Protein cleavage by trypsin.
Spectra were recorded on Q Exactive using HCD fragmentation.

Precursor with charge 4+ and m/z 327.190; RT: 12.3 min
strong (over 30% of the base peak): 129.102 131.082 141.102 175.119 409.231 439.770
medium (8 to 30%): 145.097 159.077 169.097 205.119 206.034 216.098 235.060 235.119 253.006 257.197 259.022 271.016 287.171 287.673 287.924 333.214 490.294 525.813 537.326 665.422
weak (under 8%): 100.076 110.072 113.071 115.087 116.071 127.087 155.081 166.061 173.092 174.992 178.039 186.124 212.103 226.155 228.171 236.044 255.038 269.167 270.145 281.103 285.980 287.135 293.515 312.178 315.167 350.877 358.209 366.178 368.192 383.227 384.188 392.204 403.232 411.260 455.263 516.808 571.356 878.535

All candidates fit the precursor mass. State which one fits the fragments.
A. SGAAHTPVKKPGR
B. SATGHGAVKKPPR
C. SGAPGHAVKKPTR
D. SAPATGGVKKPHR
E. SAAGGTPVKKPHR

(D)
Looking at matched b and y ions, we get 3 for A, 3 for B, 2 for C, 17 for D and 11 for E.

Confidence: 99%
Assigned peaks: H immonium 110.07, a_2 131.08, int AP-CO 141.10, int AT-CO 145.10, int AT-H2O 155.08, b_2 159.08, int AP 169.10, int AT 173.09, y_1 175.12, y_3^2 205.12, int TGG 216.10, int KP 226.16, int VK 228.17, int PH 235.12, int KK 257.20, y_4^2 269.17, int PAT 270.15, int ATGG 287.14, y_11^4 287.67, y_11^4+i 287.92, y_8^3 293.52, y_2 312.18, int TGGV 315.17, y_5^2 333.21, y_10^3 350.88, y_11^3 383.23, int PATGG 384.19, y_3-NH3 392.20, y_3 409.23, y_7^2 411.26, y_8^2 439.77, y_9^2 490.29, y_10-H2O^2 516.81, y_10^2 525.81, y_4 537.33, y_5 665.42, y_8 878.54